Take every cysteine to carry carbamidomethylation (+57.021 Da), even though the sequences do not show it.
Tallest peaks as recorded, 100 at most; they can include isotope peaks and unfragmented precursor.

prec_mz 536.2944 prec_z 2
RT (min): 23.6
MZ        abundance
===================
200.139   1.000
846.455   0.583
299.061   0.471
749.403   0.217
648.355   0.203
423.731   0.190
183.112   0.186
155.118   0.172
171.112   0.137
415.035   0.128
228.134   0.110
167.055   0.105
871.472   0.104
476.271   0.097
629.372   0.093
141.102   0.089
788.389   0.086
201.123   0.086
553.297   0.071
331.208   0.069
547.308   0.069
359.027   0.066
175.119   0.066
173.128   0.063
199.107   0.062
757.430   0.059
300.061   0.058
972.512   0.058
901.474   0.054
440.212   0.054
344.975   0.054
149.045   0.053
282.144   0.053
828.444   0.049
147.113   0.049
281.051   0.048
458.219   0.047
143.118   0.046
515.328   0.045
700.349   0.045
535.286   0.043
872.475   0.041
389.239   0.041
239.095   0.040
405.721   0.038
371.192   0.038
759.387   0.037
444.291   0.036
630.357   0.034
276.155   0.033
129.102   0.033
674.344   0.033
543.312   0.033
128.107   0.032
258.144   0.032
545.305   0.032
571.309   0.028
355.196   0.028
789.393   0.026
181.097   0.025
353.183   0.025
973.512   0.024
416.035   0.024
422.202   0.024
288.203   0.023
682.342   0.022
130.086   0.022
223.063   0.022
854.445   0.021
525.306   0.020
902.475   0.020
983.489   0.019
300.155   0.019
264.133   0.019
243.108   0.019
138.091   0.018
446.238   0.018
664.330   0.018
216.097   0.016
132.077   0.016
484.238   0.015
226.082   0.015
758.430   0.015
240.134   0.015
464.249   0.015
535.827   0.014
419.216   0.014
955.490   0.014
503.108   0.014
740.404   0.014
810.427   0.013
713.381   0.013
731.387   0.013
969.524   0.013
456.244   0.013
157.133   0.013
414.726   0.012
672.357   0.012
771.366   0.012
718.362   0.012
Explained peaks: 175.119 = y_1, 288.203 = y_2, 545.305 = y_4, 674.344 = y_5, 788.389 = y_6, 901.474 = y_7, 972.512 = y_8, 171.112 = b_2, 771.366 = y_6-NH3, 955.490 = y_8-NH3, 143.118 = a_2, 789.393 = y_6 iso1, 902.475 = y_7 iso1, 973.512 = y_8 iso1
Top hit: VALNEQELR
Conf.: high, 90%
Elemental formula: C45H78N14O16
Calculated mass: 1070.5720 Da
Mass error: +2.1 ppm
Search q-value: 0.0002
Measured neutral mass: 1070.574 Da
Residues the ladder does not order: Q6-E7

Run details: The digest was prepared with trypsin. Which instrument and fragmentation? Q Exactive and HCD.